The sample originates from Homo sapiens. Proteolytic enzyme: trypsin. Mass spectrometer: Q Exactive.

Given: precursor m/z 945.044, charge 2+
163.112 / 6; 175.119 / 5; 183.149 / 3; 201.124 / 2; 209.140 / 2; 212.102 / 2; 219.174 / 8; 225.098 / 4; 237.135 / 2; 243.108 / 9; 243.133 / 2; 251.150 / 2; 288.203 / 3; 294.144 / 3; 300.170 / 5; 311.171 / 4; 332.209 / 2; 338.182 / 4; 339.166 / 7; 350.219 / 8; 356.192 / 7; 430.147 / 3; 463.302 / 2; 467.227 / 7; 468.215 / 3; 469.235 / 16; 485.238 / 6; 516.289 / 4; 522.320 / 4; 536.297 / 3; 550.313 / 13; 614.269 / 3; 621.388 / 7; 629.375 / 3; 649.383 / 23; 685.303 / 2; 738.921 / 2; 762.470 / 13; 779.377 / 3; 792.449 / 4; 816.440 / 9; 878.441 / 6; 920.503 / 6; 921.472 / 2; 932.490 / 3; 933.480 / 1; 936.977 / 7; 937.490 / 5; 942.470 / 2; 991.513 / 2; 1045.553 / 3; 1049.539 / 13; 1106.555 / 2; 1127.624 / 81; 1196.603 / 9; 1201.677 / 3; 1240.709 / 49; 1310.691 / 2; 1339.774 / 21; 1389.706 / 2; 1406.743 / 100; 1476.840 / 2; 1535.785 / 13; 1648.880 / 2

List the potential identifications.
* LWLHVLPTLPGTLC[Carbamidomethyl]LR [0.99]

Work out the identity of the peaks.
y1 (175.119) | internal HV-CO (209.140) | internal HV (237.135) | internal LH (251.150) | y2 (288.203) | b2 (300.170) | internal LHV (350.219) | internal LHVL (463.302) | a4 (522.320) | internal WLHV (536.297) | b4 (550.313) | a5 (621.388) | b5 (649.383) | y13^2+ (738.921) | b6 (762.470) | b14-H2O^2+ (792.449) | y7 (816.440) | y10 (1127.624) | y11 (1240.709) | y12 (1339.774) | y13 (1476.840)

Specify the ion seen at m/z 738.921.
The ion y13^2+ accounts for m/z 738.921: the last 13 residues (HVLPTLPGTLCLR), charge 2+.

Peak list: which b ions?
b2, b4, b5 and b6.

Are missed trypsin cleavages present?
It has none.